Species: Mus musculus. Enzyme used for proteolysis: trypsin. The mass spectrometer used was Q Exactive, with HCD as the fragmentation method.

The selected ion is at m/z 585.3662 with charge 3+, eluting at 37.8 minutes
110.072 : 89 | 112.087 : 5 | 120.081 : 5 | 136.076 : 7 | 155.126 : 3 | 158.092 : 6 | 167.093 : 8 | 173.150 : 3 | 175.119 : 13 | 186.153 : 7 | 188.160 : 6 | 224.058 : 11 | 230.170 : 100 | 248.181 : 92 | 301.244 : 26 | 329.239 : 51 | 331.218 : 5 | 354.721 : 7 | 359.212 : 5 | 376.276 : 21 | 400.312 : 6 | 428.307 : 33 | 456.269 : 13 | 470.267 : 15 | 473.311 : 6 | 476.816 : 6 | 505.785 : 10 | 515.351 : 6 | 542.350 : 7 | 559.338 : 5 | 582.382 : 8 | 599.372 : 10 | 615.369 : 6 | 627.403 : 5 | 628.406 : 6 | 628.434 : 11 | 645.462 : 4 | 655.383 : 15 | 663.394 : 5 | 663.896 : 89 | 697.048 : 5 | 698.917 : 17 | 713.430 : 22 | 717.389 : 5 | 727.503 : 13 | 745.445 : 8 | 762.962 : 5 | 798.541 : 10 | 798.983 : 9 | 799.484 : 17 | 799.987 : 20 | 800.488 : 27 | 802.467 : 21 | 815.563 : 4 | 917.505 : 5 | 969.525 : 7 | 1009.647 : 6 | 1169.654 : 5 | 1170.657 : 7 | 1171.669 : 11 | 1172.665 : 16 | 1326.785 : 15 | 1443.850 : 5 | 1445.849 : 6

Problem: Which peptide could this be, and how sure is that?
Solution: [TMT6plex]-VVPGYGHAVLRK[TMT6plex] - 99%

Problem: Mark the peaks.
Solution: {"imm. H": 110.072, "imm. R-NH3": 112.087, "imm. Y": 136.076, "intact tag": 230.170, "a1+": 301.244, "b1+": 329.239, "y1+": 376.276, "a2+": 400.312, "b2+": 428.307, "b7++": 470.267, "y6++": 476.816, "b8++": 505.785, "y2-NH3+": 515.351, "b4+": 582.382, "y9++": 615.369, "y3-NH3+": 628.434, "y3+": 645.462, "y10-NH3++": 655.383, "y10++": 663.896, "y11++": 713.430, "y4-NH3+": 727.503, "b5+": 745.445, "y5-NH3+": 798.541, "b6+": 802.467, "y5+": 815.563, "y7+": 1009.647, "y10+": 1326.785}

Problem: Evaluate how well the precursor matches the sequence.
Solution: 0.0 ppm, based on a calculated m/z of 585.3662.

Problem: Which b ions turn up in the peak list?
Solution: b1, b2, b4, b5, b6, b7 and b8.